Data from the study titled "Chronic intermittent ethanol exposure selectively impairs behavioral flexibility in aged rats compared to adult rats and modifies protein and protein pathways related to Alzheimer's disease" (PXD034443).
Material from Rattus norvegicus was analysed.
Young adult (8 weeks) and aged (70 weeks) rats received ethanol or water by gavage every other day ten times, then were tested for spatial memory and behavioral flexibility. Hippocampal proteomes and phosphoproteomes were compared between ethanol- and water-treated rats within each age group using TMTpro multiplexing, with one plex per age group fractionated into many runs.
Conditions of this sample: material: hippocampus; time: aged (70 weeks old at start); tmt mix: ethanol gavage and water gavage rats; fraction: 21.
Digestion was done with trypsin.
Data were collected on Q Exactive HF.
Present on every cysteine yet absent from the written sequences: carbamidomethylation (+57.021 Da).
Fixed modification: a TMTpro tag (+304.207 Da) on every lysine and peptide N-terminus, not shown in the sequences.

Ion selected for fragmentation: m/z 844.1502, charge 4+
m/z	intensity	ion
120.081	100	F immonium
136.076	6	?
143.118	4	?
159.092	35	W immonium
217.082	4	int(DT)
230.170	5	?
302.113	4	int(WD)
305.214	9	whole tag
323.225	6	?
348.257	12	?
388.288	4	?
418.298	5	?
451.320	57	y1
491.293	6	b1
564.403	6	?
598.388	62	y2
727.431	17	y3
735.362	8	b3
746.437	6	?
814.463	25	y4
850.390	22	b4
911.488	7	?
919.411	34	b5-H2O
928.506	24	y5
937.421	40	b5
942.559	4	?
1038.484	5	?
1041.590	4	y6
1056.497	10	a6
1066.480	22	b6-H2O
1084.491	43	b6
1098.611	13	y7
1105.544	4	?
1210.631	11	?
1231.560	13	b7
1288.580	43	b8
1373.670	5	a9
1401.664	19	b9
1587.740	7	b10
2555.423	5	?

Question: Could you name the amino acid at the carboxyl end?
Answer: K = lysine.

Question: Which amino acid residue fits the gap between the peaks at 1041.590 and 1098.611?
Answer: Taking the difference yields 57.021, in agreement with glycine (G), residue mass 57.021.

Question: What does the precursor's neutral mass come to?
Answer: Applying (m/z − 1.00728) × 4 yields 3372.572 Da.

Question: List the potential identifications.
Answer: WDEDSFFGLWDTNDDQGLNSEFK - secure

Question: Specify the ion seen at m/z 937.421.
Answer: The peak at m/z 937.421 comes from b5, that is, the first 5 residues (WDEDS), charge 1+.

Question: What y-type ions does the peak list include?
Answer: y1, y2, y3, y4, y5, y6 and y7.